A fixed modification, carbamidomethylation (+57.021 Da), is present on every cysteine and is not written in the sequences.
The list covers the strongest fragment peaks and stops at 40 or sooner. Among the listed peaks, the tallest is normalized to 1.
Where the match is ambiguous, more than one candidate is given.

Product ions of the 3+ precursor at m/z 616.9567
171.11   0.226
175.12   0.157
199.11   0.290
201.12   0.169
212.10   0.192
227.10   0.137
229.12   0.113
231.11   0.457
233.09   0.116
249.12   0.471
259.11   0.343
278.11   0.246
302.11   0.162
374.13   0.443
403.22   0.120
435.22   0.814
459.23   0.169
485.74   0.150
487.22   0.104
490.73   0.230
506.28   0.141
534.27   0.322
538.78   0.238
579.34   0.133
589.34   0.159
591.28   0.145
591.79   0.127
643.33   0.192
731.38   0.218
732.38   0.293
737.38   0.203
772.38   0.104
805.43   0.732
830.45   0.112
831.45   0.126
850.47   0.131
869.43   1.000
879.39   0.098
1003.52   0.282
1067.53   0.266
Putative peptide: EFDLYNPTPEHAM[+15.9949]LR
Posterior probability: 99%
Mods: oxidation on M13
Elemental formula: C82H121N21O26S
Precursor mass error: -1.6 ppm
Bond coverage: 8 of 14
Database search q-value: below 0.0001
Neutral mass: 1847.848 Da
Annotation: y1 = 175.12, y4 = 506.28, y5 = 643.33, y6 = 772.38, y7 = 869.43, y7²⁺ = 435.22, y8²⁺ = 485.74, y9 = 1067.53, y9²⁺ = 534.27, y10²⁺ = 591.28, b7 = 879.39, y5-CH4SO = 579.34, y7-CH4SO = 805.43, y7-CH4SO²⁺ = 403.22, y9-CH4SO = 1003.52, b2-H2O = 259.11, b3-H2O = 374.13, b4-H2O = 487.22, a2 = 249.12, int(PT-CO) = 171.11, int(PT) = 199.11, int(DL-CO) = 201.12, int(NP) = 212.10, int(PE) = 227.10, int(DL) = 229.12, int(YN) = 278.11

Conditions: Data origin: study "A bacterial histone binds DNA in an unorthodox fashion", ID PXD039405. Recorded for this sample: organism: Bdellovibrio bacteriovorus; material: cells; extract: whole cell extract; method: Q Exactive, HCD, 120 min gradient. Digestion of the proteins employed trypsin. Frag. method: HCD.